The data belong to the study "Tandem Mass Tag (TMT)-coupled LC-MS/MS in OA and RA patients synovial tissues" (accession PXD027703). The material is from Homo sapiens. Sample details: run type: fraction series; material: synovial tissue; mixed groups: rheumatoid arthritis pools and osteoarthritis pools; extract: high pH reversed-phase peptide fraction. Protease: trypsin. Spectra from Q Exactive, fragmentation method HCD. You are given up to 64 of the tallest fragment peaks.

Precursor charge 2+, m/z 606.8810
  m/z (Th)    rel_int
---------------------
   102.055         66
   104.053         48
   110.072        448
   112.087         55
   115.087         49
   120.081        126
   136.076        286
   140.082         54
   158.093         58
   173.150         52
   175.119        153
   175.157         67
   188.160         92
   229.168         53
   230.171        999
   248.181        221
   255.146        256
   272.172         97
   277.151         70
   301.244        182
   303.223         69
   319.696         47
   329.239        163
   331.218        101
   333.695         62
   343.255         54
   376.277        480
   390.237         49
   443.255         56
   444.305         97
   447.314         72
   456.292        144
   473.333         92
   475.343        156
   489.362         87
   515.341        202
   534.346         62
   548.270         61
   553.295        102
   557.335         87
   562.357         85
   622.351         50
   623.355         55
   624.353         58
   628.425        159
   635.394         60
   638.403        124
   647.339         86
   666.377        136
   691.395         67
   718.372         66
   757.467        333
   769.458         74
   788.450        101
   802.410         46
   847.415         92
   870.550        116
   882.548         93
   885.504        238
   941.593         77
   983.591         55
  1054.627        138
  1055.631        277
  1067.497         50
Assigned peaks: 175.119 is y1; 272.172 is y2; 456.292 is y4; 769.458 is y7; 882.548 is y8; 331.218 is b1; 444.305 is b2; 515.341 is b3; 628.425 is b4; 757.467 is b5; 870.550 is b6; 941.593 is b7; 158.093 is y1-NH3; 255.146 is y2-NH3; 303.223 is a1; 102.055 is imm E; 112.087 is imm R-NH3; 230.171 is whole tag
Match: (+229.16)-TLAIELAPR 99%
Modifications: a TMT 6/10/11-plex tag on the N-terminus; Chemical formula: C52[13C]4H98N13[15N]O15; Precursor mass error: +2.8 ppm; Explained intensity: 38%; Backbone bonds with an ion: 8 of 8; Measured neutral mass: 1211.747 Da
Probable second peptide in the scan: (+229.16)-EHGLIFMETSAK(+229.16), 3+, precursor 607.67. Ions: 376.277 is y1; 447.314 is y2; 534.346 is y3; 553.295 is b3; 635.394 is y4; 666.377 is b4